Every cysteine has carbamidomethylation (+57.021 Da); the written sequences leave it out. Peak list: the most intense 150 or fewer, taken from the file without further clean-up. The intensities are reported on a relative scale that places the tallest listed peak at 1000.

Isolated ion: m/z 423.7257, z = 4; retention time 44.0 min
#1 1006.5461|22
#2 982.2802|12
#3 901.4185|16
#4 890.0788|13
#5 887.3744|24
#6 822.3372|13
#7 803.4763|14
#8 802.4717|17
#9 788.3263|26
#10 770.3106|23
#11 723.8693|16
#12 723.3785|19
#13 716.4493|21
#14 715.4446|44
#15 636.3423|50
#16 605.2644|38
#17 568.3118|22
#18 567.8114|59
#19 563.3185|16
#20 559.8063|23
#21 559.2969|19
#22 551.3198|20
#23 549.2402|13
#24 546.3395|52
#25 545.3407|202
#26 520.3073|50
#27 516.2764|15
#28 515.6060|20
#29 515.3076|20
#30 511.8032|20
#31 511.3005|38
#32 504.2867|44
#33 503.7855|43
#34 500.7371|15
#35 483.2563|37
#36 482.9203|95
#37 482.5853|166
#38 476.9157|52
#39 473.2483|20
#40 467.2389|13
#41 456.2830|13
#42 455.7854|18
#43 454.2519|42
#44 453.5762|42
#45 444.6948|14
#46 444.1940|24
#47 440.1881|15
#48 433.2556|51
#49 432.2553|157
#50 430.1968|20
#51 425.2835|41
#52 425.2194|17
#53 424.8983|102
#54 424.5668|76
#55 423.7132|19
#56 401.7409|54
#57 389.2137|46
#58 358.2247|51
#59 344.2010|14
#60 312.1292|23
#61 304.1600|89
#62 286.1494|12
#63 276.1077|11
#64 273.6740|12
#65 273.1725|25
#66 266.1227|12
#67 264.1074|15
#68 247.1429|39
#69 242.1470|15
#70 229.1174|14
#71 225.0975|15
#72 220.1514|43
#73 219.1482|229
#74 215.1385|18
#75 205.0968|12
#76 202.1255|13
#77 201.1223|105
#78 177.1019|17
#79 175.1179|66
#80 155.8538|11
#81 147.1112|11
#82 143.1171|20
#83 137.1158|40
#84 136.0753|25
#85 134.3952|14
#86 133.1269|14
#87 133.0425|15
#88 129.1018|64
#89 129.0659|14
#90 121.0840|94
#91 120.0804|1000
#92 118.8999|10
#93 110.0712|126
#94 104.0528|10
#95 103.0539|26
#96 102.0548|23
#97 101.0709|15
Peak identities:
175.1179 → y1 +R
304.1600 → y2 +E
432.2553 → y3 +K
545.3407 → y4 +L
273.1725 → y4++
715.4446 → y6 +GI
358.2247 → y6++
802.4717 → y7 +S
401.7409 → y7++
503.7855 → y9++ +GF
567.8114 → y10++ +Q
636.3423 → y11++ +H
453.5762 → y12+++ +S
723.3785 → y13++ +S
482.5853 → y13+++
515.6060 → y14+++ +V
247.1429 → b2 +FV
286.1494 → y2-H2O
559.2969 → y10-NH3++
219.1482 → a2
177.1019 → int(GF-CO)
205.0968 → int(GF)
225.0975 → int(SH)
266.1227 → int(HQ)
312.1292 → int(SSH)
440.1881 → int(SSHQ)
101.0709 → imm. Q
102.0548 → imm. E
110.0712 → imm. H
120.0804 → imm. F
121.0840 → imm. F M+1
220.1514 → a2 M+1
273.6740 → y4++ M+1
433.2556 → y3 M+1
482.9203 → y13+++ M+1
483.2563 → y13+++ M+2
504.2867 → y9++ M+1
546.3395 → y4 M+1
568.3118 → y10++ M+1
716.4493 → y6 M+1
803.4763 → y7 M+1
Possible identities: {"FVSSHQGFSGILKER": 0.99}
Elemental formula: C76H118N22O22
Error: -3.2 ppm
Bonds covered: 12 of 14
Protein: Pseudouridylate synthase 7 homolog (PUS7, Q96PZ0)
Protein positions: 119-133
Taxon: Homo sapiens
Stretches of unproven order: G7-F8, G10-I11

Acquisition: The analysed material came from Homo sapiens. The sample: extract: whole proteome; method: triplex SILAC (light/medium/heavy), basic reversed-phase fractionation, Q Exactive; silac mix: light lenalidomide 1 uM, medium lenalidomide 10 uM, heavy DMSO; fraction: 19. Proteolysis: trypsin. Fragment ions were generated by HCD.